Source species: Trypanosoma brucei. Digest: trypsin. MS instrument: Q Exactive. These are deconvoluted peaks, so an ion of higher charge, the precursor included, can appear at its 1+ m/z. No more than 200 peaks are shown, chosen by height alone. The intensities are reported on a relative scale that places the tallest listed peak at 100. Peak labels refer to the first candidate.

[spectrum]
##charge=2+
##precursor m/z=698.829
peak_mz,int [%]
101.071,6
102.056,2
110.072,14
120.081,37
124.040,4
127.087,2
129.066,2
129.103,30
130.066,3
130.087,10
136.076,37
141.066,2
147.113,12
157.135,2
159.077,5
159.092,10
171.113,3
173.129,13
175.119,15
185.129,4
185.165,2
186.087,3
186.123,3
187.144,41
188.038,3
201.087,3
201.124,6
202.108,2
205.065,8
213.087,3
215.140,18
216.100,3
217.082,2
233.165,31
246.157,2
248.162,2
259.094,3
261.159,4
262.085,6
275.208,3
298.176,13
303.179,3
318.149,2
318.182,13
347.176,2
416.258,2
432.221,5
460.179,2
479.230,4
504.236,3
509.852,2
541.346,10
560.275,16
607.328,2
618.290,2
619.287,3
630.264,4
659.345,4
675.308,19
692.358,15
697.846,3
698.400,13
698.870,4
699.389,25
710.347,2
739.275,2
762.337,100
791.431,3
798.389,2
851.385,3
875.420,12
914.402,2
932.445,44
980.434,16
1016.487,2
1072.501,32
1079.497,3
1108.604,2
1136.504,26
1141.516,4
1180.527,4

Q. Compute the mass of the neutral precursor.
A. Multiplying (m/z − 1.00728) by 2 gives a neutral mass of 1395.643 Da.

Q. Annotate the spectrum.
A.
175.119 y1
246.157 y2
303.179 y3
432.221 y4
618.290 y6
675.308 y7
762.337 y8
875.420 y9
932.445 y10
1136.504 y12
261.159 b2
318.182 b3
1072.501 y12-CH4SO
233.165 a2
101.071 int. GA-CO
129.066 int. GA
171.113 int. LG
173.129 int. IS-CO
201.124 int. IS
205.065 int. GM[Oxidation]
259.094 int. EE
262.085 int. GM[Oxidation]G
318.149 int. LGM[Oxidation]
102.056 imm. E
120.081 imm. F

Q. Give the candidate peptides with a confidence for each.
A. FLGM[Oxidation]GISGGEEGAR
ID confidence: confident, 99%